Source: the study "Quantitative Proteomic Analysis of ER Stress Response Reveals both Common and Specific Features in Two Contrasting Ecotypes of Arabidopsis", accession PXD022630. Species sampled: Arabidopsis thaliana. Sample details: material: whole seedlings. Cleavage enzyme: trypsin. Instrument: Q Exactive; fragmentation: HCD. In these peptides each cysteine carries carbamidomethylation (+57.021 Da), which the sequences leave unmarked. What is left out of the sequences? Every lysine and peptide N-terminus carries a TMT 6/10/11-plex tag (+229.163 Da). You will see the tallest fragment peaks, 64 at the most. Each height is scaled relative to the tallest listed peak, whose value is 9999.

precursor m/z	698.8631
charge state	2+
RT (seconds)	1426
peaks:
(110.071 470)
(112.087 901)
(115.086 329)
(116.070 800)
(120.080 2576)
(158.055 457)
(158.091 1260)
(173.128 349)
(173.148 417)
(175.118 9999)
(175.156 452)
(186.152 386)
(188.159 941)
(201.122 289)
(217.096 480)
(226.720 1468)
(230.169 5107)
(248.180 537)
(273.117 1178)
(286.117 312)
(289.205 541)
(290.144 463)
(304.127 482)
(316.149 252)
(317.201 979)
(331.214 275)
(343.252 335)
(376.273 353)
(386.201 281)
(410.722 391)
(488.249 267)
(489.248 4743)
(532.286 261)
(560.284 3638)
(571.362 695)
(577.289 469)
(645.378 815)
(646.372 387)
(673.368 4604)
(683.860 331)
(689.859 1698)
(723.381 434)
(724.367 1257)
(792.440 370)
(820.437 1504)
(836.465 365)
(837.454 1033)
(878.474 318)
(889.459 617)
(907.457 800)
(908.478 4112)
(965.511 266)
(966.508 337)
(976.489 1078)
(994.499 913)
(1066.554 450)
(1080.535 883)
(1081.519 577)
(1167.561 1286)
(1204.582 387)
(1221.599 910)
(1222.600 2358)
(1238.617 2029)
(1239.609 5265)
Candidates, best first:
1) SGDAIFSSIDR, 99%
PTMs: only the fixed ones | Calculated monoisotopic mass: 1395.7197 Da | Precursor mass error: -5.8 ppm | Bond coverage: 8 of 10 | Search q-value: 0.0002 | Stretches of unproven order: G2-D3
Matched peaks:
y1+ 175.118
tag ion 230.169
b3+ 489.248
b5+ 673.368
y8+ 908.478
b4+ 560.284
Imm-F 120.080
b10+ 1222.600
p-H2O++ 689.859
b6+ 820.437
y1-NH3+ 158.091
y2-NH3+ 273.117
b8-H2O+ 976.489
b1+ 317.201
b8+ 994.499
Imm-R-NH3 112.087
y10+ 1080.535
a5+ 645.378
b7-H2O+ 889.459
a1+ 289.205
y5+ 577.289
y2+ 290.144
a5+ iso1 646.372
a6+ 792.440
internal SI-CO 173.128
a8+ 966.508
internal SI 201.122
y3-NH3+ 386.201
a4+ 532.286
internal SID 316.149